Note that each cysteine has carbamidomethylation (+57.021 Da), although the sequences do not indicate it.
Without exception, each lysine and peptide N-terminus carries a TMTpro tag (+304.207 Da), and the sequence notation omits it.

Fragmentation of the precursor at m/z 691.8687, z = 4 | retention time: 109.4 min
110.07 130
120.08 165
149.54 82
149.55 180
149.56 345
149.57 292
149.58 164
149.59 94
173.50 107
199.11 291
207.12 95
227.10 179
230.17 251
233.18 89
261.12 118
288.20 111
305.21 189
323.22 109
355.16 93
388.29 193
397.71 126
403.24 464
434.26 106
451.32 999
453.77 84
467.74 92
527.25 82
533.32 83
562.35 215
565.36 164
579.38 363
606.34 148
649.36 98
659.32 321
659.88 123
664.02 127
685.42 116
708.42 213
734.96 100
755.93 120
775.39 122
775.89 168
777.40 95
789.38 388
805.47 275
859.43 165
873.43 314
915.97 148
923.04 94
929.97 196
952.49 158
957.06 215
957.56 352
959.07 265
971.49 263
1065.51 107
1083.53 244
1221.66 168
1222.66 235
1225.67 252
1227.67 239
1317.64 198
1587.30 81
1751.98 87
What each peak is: Imm-H = 110.07, int TP = 199.11, int PE = 227.10, int PY = 261.12, whole tag = 305.21, int PEQ = 355.16, y4^2 = 403.24, b1 = 434.26, y1 = 451.32, y5^2 = 453.77, y2-NH3 = 562.35, y2 = 579.38, b10^2 = 659.32, y3 = 708.42, b12^2 = 789.38, y4 = 805.47, b14^2 = 873.43, b15^2 = 929.97, b7 = 952.49, b16-H2O^2 = 971.49, b8-H2O = 1065.51, b8 = 1083.53, b10 = 1317.64
Proposed sequence: ESTATGTMPHPYPALTPEQK
P(correct): 0.99
Elemental formula: C110[13C]14H196N26[15N]4O38S
Precursor mass error: +2.1 ppm
Intensity explained: 48%
Bonds covered: 11 of 19
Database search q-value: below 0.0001
Source protein: Fructose-bisphosphate aldolase (Aldoa, A6ZI44)
Order taken from the database: S2-T7, P9-H10, P11-Y12, P13-A14

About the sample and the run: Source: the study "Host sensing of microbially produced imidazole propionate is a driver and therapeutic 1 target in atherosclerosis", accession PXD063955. Species: Mus musculus. Proteolysis: trypsin. Acquired on Orbitrap Fusion with HCD.